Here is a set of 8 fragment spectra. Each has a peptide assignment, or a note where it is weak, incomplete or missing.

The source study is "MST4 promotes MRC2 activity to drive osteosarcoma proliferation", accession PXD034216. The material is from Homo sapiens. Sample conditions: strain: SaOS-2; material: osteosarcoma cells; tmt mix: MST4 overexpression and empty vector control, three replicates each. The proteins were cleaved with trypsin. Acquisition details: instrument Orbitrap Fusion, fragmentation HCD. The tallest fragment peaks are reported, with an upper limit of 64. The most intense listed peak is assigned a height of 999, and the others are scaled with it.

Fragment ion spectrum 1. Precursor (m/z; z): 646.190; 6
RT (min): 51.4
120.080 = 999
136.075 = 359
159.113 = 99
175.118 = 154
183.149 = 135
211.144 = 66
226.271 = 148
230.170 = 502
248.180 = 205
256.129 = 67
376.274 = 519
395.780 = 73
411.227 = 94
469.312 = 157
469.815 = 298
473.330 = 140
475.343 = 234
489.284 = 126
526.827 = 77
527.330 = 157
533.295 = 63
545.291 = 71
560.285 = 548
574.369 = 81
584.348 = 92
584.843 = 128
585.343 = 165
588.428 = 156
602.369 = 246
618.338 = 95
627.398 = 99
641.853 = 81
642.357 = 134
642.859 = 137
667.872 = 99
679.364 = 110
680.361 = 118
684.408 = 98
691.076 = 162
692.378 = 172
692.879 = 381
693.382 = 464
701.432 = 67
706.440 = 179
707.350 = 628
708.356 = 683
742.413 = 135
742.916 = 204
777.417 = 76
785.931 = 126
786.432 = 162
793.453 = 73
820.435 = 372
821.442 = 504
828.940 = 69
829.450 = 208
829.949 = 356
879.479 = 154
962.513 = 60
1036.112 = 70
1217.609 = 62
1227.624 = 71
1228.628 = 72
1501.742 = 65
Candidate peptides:
  (tmt)-SATLC(cam)SLPSC(cam)PPFIPLNFEATPIVRVAVEPK(tmt) via the M+3 peak [30%]
  (tmt)-SATLC(cam)SLPSC(cam)PPFIPLN(deam)FEATPIVRVAVEPK(tmt) via the M+2 peak [25%]
The 1 Da shift has two readings: isotope or deamidation.
Fragment matches (first sequence):
120.080 = 999 <immonium F>
136.075 = 359 <unknown>
159.113 = 99 <unknown>
175.118 = 154 <unknown>
183.149 = 135 <unknown>
211.144 = 66 <unknown>
226.271 = 148 <unknown>
230.170 = 502 <intact tag>
248.180 = 205 <unknown>
256.129 = 67 <unknown>
376.274 = 519 <y1>
395.780 = 73 <unknown>
411.227 = 94 <unknown>
469.312 = 157 <unknown>
469.815 = 298 <unknown>
473.330 = 140 <y2>
475.343 = 234 <unknown>
489.284 = 126 <b3>
526.827 = 77 <unknown>
527.330 = 157 <unknown>
533.295 = 63 <unknown>
545.291 = 71 <unknown>
560.285 = 548 <unknown>
574.369 = 81 <a4>
584.348 = 92 <unknown>
584.843 = 128 <unknown>
585.343 = 165 <y3-NH3>
588.428 = 156 <unknown>
602.369 = 246 <b4>
618.338 = 95 <unknown>
627.398 = 99 <unknown>
641.853 = 81 <unknown>
642.357 = 134 <unknown>
642.859 = 137 <unknown>
667.872 = 99 <unknown>
679.364 = 110 <unknown>
680.361 = 118 <unknown>
684.408 = 98 <y4-NH3>
691.076 = 162 <unknown>
692.378 = 172 <unknown>
692.879 = 381 <unknown>
693.382 = 464 <unknown>
701.432 = 67 <y4>
706.440 = 179 <unknown>
707.350 = 628 <unknown>
708.356 = 683 <unknown>
742.413 = 135 <unknown>
742.916 = 204 <unknown>
777.417 = 76 <unknown>
785.931 = 126 <unknown>
786.432 = 162 <unknown>
793.453 = 73 <unknown>
820.435 = 372 <unknown>
821.442 = 504 <unknown>
828.940 = 69 <unknown>
829.450 = 208 <unknown>
829.949 = 356 <unknown>
879.479 = 154 <unknown>
962.513 = 60 <b7>
1036.112 = 70 <unknown>
1217.609 = 62 <unknown>
1227.624 = 71 <unknown>
1228.628 = 72 <unknown>
1501.742 = 65 <unknown>

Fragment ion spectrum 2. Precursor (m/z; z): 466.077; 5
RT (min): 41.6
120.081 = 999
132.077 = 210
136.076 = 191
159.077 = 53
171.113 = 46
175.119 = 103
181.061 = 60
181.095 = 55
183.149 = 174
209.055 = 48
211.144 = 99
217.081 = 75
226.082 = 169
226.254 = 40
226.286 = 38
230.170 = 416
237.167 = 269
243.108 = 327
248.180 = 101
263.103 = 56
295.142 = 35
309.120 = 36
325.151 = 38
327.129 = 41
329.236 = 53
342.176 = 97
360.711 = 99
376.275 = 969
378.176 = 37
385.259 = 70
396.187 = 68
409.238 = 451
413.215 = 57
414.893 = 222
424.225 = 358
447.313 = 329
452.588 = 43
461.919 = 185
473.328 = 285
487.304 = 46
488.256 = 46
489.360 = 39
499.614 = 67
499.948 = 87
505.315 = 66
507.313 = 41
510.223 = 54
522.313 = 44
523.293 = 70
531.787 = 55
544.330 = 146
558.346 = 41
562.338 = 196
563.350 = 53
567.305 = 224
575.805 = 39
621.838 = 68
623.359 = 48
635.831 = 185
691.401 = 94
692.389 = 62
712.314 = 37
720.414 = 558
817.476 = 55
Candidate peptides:
  (tmt)-DK(tmt)EAC(cam)AHLLAITAPK(tmt) via the M+1 peak [99%]
Fragment matches:
120.081 = 999 <unknown>
132.077 = 210 <unknown>
136.076 = 191 <unknown>
159.077 = 53 <unknown>
171.113 = 46 <unknown>
175.119 = 103 <unknown>
181.061 = 60 <unknown>
181.095 = 55 <unknown>
183.149 = 174 <unknown>
209.055 = 48 <unknown>
211.144 = 99 <unknown>
217.081 = 75 <unknown>
226.082 = 169 <unknown>
226.254 = 40 <unknown>
226.286 = 38 <unknown>
230.170 = 416 <intact tag>
237.167 = 269 <y2++>
243.108 = 327 <unknown>
248.180 = 101 <unknown>
263.103 = 56 <unknown>
295.142 = 35 <unknown>
309.120 = 36 <unknown>
325.151 = 38 <unknown>
327.129 = 41 <unknown>
329.236 = 53 <unknown>
342.176 = 97 <unknown>
360.711 = 99 <unknown>
376.275 = 969 <y1>
378.176 = 37 <unknown>
385.259 = 70 <unknown>
396.187 = 68 <unknown>
409.238 = 451 <unknown>
413.215 = 57 <unknown>
414.893 = 222 <unknown>
424.225 = 358 <b7+++>
447.313 = 329 <unknown>
452.588 = 43 <unknown>
461.919 = 185 <b8+++>
473.328 = 285 <y2>
487.304 = 46 <unknown>
488.256 = 46 <unknown>
489.360 = 39 <unknown>
499.614 = 67 <b9+++>
499.948 = 87 <b9+++ isotope>
505.315 = 66 <unknown>
507.313 = 41 <unknown>
510.223 = 54 <unknown>
522.313 = 44 <unknown>
523.293 = 70 <b10+++>
531.787 = 55 <b5++>
544.330 = 146 <unknown>
558.346 = 41 <internal K(tmt)EA>
562.338 = 196 <unknown>
563.350 = 53 <unknown>
567.305 = 224 <b6++>
575.805 = 39 <unknown>
621.838 = 68 <unknown>
623.359 = 48 <unknown>
635.831 = 185 <b7++>
691.401 = 94 <unknown>
692.389 = 62 <unknown>
712.314 = 37 <unknown>
720.414 = 558 <unknown>
817.476 = 55 <unknown>

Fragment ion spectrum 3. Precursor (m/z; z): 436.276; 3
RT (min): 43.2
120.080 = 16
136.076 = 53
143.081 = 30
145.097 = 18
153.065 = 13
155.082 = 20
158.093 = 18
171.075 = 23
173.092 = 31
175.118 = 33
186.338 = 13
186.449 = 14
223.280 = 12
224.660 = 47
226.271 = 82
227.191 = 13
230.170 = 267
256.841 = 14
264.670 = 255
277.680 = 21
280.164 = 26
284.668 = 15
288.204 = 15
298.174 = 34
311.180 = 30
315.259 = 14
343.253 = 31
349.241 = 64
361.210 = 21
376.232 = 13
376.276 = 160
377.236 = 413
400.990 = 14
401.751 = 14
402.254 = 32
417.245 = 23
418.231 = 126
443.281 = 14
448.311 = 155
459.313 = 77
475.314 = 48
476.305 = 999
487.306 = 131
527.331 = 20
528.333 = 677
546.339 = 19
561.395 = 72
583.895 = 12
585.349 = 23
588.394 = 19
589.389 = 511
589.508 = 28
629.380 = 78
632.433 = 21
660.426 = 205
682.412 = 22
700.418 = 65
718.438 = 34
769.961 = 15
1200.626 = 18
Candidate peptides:
  (tmt)-FVIATST(-h2o)K(tmt) [80%]
  (tmt)-FVIATS(-h2o)TK(tmt) [10%]
Same sequence; the site is what is uncertain.
Fragment matches (first sequence):
120.080 = 16 <immonium F>
136.076 = 53 <unknown>
143.081 = 30 <internal ST(-h2o)-CO>
145.097 = 18 <internal AT-CO>
153.065 = 13 <internal ST(-h2o)-H2O>
155.082 = 20 <internal AT-H2O>
158.093 = 18 <unknown>
171.075 = 23 <internal ST(-h2o)>
173.092 = 31 <internal AT>
175.118 = 33 <unknown>
186.338 = 13 <unknown>
186.449 = 14 <unknown>
223.280 = 12 <unknown>
224.660 = 47 <unknown>
226.271 = 82 <unknown>
227.191 = 13 <unknown>
230.170 = 267 <intact tag>
256.841 = 14 <unknown>
264.670 = 255 <y3-H2O++>
277.680 = 21 <unknown>
280.164 = 26 <unknown>
284.668 = 15 <unknown>
288.204 = 15 <unknown>
298.174 = 34 <unknown>
311.180 = 30 <unknown>
315.259 = 14 <unknown>
343.253 = 31 <unknown>
349.241 = 64 <a1>
361.210 = 21 <unknown>
376.232 = 13 <unknown>
376.276 = 160 <y1>
377.236 = 413 <b1>
400.990 = 14 <unknown>
401.751 = 14 <unknown>
402.254 = 32 <unknown>
417.245 = 23 <unknown>
418.231 = 126 <unknown>
443.281 = 14 <unknown>
448.311 = 155 <a2>
459.313 = 77 <y2>
475.314 = 48 <unknown>
476.305 = 999 <b2>
487.306 = 131 <unknown>
527.331 = 20 <unknown>
528.333 = 677 <y3-H2O>
546.339 = 19 <y3>
561.395 = 72 <a3>
583.895 = 12 <unknown>
585.349 = 23 <unknown>
588.394 = 19 <unknown>
589.389 = 511 <b3>
589.508 = 28 <unknown>
629.380 = 78 <y4-H2O>
632.433 = 21 <a4>
660.426 = 205 <b4>
682.412 = 22 <unknown>
700.418 = 65 <y5-H2O>
718.438 = 34 <y5>
769.961 = 15 <unknown>
1200.626 = 18 <unknown>

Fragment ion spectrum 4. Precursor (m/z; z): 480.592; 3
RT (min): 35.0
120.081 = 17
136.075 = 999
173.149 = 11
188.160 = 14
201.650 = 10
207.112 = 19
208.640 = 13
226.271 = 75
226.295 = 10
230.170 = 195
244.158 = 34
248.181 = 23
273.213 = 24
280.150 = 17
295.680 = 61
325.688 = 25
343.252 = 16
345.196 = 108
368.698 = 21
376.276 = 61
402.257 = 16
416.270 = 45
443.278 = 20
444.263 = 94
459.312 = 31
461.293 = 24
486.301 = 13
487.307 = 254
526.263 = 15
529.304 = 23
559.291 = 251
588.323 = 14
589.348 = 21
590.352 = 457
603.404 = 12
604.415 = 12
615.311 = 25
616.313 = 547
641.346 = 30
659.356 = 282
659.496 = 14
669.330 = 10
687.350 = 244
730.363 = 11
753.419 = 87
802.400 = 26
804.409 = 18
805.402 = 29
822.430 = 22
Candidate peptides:
  (tmt)-DVDGAYMT(-h2o)K(tmt) [90%]
Fragment matches:
120.081 = 17 <unknown>
136.075 = 999 <immonium Y>
173.149 = 11 <unknown>
188.160 = 14 <unknown>
201.650 = 10 <unknown>
207.112 = 19 <unknown>
208.640 = 13 <unknown>
226.271 = 75 <unknown>
226.295 = 10 <unknown>
230.170 = 195 <intact tag>
244.158 = 34 <unknown>
248.181 = 23 <unknown>
273.213 = 24 <unknown>
280.150 = 17 <unknown>
295.680 = 61 <y3++>
325.688 = 25 <unknown>
343.252 = 16 <unknown>
345.196 = 108 <b1>
368.698 = 21 <y4-NH3++>
376.276 = 61 <y1>
402.257 = 16 <unknown>
416.270 = 45 <a2>
443.278 = 20 <unknown>
444.263 = 94 <b2>
459.312 = 31 <y2>
461.293 = 24 <unknown>
486.301 = 13 <unknown>
487.307 = 254 <unknown>
526.263 = 15 <unknown>
529.304 = 23 <unknown>
559.291 = 251 <b3>
588.323 = 14 <unknown>
589.348 = 21 <unknown>
590.352 = 457 <y3>
603.404 = 12 <unknown>
604.415 = 12 <unknown>
615.311 = 25 <unknown>
616.313 = 547 <b4>
641.346 = 30 <unknown>
659.356 = 282 <a5>
659.496 = 14 <unknown>
669.330 = 10 <unknown>
687.350 = 244 <b5>
730.363 = 11 <unknown>
753.419 = 87 <y4>
802.400 = 26 <unknown>
804.409 = 18 <unknown>
805.402 = 29 <unknown>
822.430 = 22 <unknown>

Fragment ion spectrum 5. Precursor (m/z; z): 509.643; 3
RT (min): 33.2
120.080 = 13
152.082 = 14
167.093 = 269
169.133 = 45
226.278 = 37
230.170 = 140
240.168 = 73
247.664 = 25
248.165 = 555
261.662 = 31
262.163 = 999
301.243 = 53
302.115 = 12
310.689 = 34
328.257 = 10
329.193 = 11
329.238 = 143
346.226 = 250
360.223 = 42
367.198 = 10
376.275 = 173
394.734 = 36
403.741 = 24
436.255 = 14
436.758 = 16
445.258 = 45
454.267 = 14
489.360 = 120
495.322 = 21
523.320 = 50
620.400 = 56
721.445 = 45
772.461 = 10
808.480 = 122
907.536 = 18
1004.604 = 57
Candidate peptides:
  (tmt)-VH(cam)PVSTMIK(tmt) [90%]
Fragment matches:
120.080 = 13 <unknown>
152.082 = 14 <unknown>
167.093 = 269 <unknown>
169.133 = 45 <unknown>
226.278 = 37 <unknown>
230.170 = 140 <intact tag>
240.168 = 73 <unknown>
247.664 = 25 <unknown>
248.165 = 555 <unknown>
261.662 = 31 <unknown>
262.163 = 999 <b2++>
301.243 = 53 <a1>
302.115 = 12 <unknown>
310.689 = 34 <b3++>
328.257 = 10 <unknown>
329.193 = 11 <unknown>
329.238 = 143 <b1>
346.226 = 250 <unknown>
360.223 = 42 <b4++>
367.198 = 10 <unknown>
376.275 = 173 <y1>
394.734 = 36 <b5-H2O++>
403.741 = 24 <b5++>
436.255 = 14 <unknown>
436.758 = 16 <unknown>
445.258 = 45 <b6-H2O++>
454.267 = 14 <b6++>
489.360 = 120 <y2>
495.322 = 21 <a2>
523.320 = 50 <b2>
620.400 = 56 <y3>
721.445 = 45 <y4>
772.461 = 10 <unknown>
808.480 = 122 <y5>
907.536 = 18 <unknown>
1004.604 = 57 <y7>

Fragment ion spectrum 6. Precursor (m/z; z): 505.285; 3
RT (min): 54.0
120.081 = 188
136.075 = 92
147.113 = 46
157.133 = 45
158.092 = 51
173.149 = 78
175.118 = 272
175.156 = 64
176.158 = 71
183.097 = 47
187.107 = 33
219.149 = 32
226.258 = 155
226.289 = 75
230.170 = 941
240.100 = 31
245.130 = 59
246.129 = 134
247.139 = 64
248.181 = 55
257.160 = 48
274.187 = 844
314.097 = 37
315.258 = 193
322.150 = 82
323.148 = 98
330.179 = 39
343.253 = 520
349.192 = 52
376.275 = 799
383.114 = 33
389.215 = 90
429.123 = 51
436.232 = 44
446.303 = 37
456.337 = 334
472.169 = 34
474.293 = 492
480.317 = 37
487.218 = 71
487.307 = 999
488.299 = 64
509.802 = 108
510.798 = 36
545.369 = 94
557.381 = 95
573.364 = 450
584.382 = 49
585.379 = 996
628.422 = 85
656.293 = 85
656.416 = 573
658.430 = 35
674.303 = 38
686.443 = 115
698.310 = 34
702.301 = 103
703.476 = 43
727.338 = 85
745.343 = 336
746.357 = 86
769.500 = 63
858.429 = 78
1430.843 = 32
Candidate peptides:
  (tmt)-ILEALAS(-h2o)SEDVR [35%]
  (tmt)-ILEALASS(-h2o)EDVR [35%]
  (tmt)-ILEALASSE(-h2o)DVR [15%]
Same sequence; the site is what is uncertain.
Fragment matches (first sequence):
120.081 = 188 <unknown>
136.075 = 92 <unknown>
147.113 = 46 <unknown>
157.133 = 45 <unknown>
158.092 = 51 <y1-NH3>
173.149 = 78 <unknown>
175.118 = 272 <y1>
175.156 = 64 <unknown>
176.158 = 71 <unknown>
183.097 = 47 <unknown>
187.107 = 33 <unknown>
219.149 = 32 <unknown>
226.258 = 155 <unknown>
226.289 = 75 <unknown>
230.170 = 941 <intact tag>
240.100 = 31 <unknown>
245.130 = 59 <unknown>
246.129 = 134 <unknown>
247.139 = 64 <unknown>
248.181 = 55 <unknown>
257.160 = 48 <y2-NH3>
274.187 = 844 <y2>
314.097 = 37 <unknown>
315.258 = 193 <a1>
322.150 = 82 <unknown>
323.148 = 98 <unknown>
330.179 = 39 <unknown>
343.253 = 520 <b1>
349.192 = 52 <unknown>
376.275 = 799 <unknown>
383.114 = 33 <unknown>
389.215 = 90 <y3>
429.123 = 51 <unknown>
436.232 = 44 <unknown>
446.303 = 37 <unknown>
456.337 = 334 <b2>
472.169 = 34 <unknown>
474.293 = 492 <unknown>
480.317 = 37 <unknown>
487.218 = 71 <unknown>
487.307 = 999 <unknown>
488.299 = 64 <unknown>
509.802 = 108 <unknown>
510.798 = 36 <unknown>
545.369 = 94 <unknown>
557.381 = 95 <a3>
573.364 = 450 <unknown>
584.382 = 49 <unknown>
585.379 = 996 <b3>
628.422 = 85 <a4>
656.293 = 85 <y6-H2O>
656.416 = 573 <b4>
658.430 = 35 <unknown>
674.303 = 38 <y6>
686.443 = 115 <unknown>
698.310 = 34 <unknown>
702.301 = 103 <unknown>
703.476 = 43 <unknown>
727.338 = 85 <y7-H2O>
745.343 = 336 <y7>
746.357 = 86 <unknown>
769.500 = 63 <b5>
858.429 = 78 <y8>
1430.843 = 32 <unknown>

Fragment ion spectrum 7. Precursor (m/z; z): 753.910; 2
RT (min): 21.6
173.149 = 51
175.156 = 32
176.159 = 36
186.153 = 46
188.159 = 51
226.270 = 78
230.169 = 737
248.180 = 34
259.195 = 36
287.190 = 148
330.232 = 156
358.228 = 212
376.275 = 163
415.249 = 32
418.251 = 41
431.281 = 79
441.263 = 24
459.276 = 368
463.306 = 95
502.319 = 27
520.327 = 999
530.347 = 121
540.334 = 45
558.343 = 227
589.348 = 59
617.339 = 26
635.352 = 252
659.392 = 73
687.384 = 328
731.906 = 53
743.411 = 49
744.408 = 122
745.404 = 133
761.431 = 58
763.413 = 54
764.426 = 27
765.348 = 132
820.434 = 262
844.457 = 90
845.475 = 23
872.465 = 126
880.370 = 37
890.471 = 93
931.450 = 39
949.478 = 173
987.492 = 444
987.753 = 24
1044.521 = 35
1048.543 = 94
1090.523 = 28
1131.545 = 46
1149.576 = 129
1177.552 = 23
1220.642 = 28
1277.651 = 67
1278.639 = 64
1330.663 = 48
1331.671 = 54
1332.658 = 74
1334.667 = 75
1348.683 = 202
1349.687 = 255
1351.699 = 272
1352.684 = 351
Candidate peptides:
  (tmt)-GATVEGQN(deam)GSK(tmt) [99%]
Fragment matches:
173.149 = 51 <unknown>
175.156 = 32 <unknown>
176.159 = 36 <unknown>
186.153 = 46 <unknown>
188.159 = 51 <unknown>
226.270 = 78 <unknown>
230.169 = 737 <intact tag>
248.180 = 34 <unknown>
259.195 = 36 <a1>
287.190 = 148 <b1>
330.232 = 156 <a2>
358.228 = 212 <b2>
376.275 = 163 <y1>
415.249 = 32 <unknown>
418.251 = 41 <unknown>
431.281 = 79 <a3>
441.263 = 24 <b3-H2O>
459.276 = 368 <b3>
463.306 = 95 <y2>
502.319 = 27 <y3-H2O>
520.327 = 999 <y3>
530.347 = 121 <a4>
540.334 = 45 <b4-H2O>
558.343 = 227 <b4>
589.348 = 59 <unknown>
617.339 = 26 <y4-H2O>
635.352 = 252 <y4>
659.392 = 73 <a5>
687.384 = 328 <b5>
731.906 = 53 <unknown>
743.411 = 49 <unknown>
744.408 = 122 <b6>
745.404 = 133 <unknown>
761.431 = 58 <unknown>
763.413 = 54 <y5>
764.426 = 27 <unknown>
765.348 = 132 <unknown>
820.434 = 262 <y6>
844.457 = 90 <unknown>
845.475 = 23 <unknown>
872.465 = 126 <b7>
880.370 = 37 <unknown>
890.471 = 93 <unknown>
931.450 = 39 <unknown>
949.478 = 173 <y7>
987.492 = 444 <b8>
987.753 = 24 <unknown>
1044.521 = 35 <b9>
1048.543 = 94 <y8>
1090.523 = 28 <unknown>
1131.545 = 46 <b10>
1149.576 = 129 <unknown>
1177.552 = 23 <unknown>
1220.642 = 28 <unknown>
1277.651 = 67 <unknown>
1278.639 = 64 <unknown>
1330.663 = 48 <unknown>
1331.671 = 54 <unknown>
1332.658 = 74 <unknown>
1334.667 = 75 <unknown>
1348.683 = 202 <unknown>
1349.687 = 255 <unknown>
1351.699 = 272 <unknown>
1352.684 = 351 <unknown>

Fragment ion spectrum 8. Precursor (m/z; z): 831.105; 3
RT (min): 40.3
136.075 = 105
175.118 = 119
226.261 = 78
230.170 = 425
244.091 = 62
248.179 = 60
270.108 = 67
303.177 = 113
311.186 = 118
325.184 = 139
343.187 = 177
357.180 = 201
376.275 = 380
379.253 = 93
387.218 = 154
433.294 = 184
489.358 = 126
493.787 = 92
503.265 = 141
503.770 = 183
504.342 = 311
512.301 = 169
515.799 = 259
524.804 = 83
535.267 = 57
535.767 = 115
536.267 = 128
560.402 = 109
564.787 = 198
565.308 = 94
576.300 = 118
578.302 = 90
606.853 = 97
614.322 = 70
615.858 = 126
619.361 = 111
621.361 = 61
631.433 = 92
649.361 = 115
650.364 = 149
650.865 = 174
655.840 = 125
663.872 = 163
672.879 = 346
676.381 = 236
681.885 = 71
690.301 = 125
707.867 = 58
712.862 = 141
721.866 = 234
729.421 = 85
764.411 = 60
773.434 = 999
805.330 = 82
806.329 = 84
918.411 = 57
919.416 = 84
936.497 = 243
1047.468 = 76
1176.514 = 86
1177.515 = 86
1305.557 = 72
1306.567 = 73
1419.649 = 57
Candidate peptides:
  (tmt)-K(tmt)TS(ph)ASDVTNIYPGDAGK(tmt) [80%]
  (tmt)-K(tmt)TSAS(ph)DVTNIYPGDAGK(tmt) [10%]
  (tmt)-K(tmt)T(ph)SASDVTNIYPGDAGK(tmt) [10%]
Same sequence; the site is what is uncertain.
Fragment matches (first sequence):
136.075 = 105 <immonium Y>
175.118 = 119 <unknown>
226.261 = 78 <unknown>
230.170 = 425 <intact tag>
244.091 = 62 <internal GDA>
248.179 = 60 <unknown>
270.108 = 67 <internal PGD>
303.177 = 113 <unknown>
311.186 = 118 <unknown>
325.184 = 139 <unknown>
343.187 = 177 <unknown>
357.180 = 201 <unknown>
376.275 = 380 <y1>
379.253 = 93 <b3-H3PO4++>
387.218 = 154 <y6++>
433.294 = 184 <y2>
489.358 = 126 <unknown>
493.787 = 92 <unknown>
503.265 = 141 <unknown>
503.770 = 183 <unknown>
504.342 = 311 <unknown>
512.301 = 169 <unknown>
515.799 = 259 <b6-H3PO4++>
524.804 = 83 <unknown>
535.267 = 57 <unknown>
535.767 = 115 <unknown>
536.267 = 128 <unknown>
560.402 = 109 <unknown>
564.787 = 198 <b6++>
565.308 = 94 <unknown>
576.300 = 118 <unknown>
578.302 = 90 <unknown>
606.853 = 97 <unknown>
614.322 = 70 <b7++>
615.858 = 126 <b8-H3PO4++>
619.361 = 111 <y4>
621.361 = 61 <unknown>
631.433 = 92 <unknown>
649.361 = 115 <unknown>
650.364 = 149 <unknown>
650.865 = 174 <unknown>
655.840 = 125 <b8-H2O++>
663.872 = 163 <unknown>
672.879 = 346 <b9-H3PO4++>
676.381 = 236 <y5>
681.885 = 71 <unknown>
690.301 = 125 <unknown>
707.867 = 58 <unknown>
712.862 = 141 <b9-H2O++>
721.866 = 234 <b9++>
729.421 = 85 <b10-H3PO4++>
764.411 = 60 <unknown>
773.434 = 999 <y6>
805.330 = 82 <unknown>
806.329 = 84 <unknown>
918.411 = 57 <unknown>
919.416 = 84 <unknown>
936.497 = 243 <y7>
1047.468 = 76 <unknown>
1176.514 = 86 <unknown>
1177.515 = 86 <unknown>
1305.557 = 72 <unknown>
1306.567 = 73 <unknown>
1419.649 = 57 <unknown>